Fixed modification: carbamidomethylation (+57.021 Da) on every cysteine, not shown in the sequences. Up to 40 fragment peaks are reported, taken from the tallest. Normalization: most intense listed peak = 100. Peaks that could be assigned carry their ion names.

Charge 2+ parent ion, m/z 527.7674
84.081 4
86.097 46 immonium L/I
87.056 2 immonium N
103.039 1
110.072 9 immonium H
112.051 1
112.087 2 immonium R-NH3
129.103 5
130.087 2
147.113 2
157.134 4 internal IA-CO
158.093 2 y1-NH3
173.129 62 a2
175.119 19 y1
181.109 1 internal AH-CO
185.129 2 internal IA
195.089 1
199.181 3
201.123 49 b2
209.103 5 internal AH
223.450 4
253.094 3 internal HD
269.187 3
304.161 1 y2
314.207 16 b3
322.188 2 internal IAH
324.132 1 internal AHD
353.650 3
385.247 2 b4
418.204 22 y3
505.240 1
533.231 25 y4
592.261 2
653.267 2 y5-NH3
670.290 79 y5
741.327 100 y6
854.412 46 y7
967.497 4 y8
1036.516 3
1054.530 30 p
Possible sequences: {"SLIAHDNER": "very high"}
Modifications: none; Mass error: -0.1 ppm; Explained intensity: 94%; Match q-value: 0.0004; From protein: Serine/threonine-protein kinase RIO1 (RIO1, Q12196); Position in protein: 376-384; Order not shown by the fragments: none

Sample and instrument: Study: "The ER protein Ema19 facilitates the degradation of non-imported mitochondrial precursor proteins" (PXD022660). Species in the dataset: Chlamydomonas reinhardtii and Saccharomyces cerevisiae. Sample details: material: cell lysate; medium: full medium with 2% glucose; extract: GFP-Trap co-immunoprecipitation, on-bead tryptic digest. The protease here was trypsin. Which instrument? Q Exactive HF. Note that fragments of known charge are reported as if singly charged.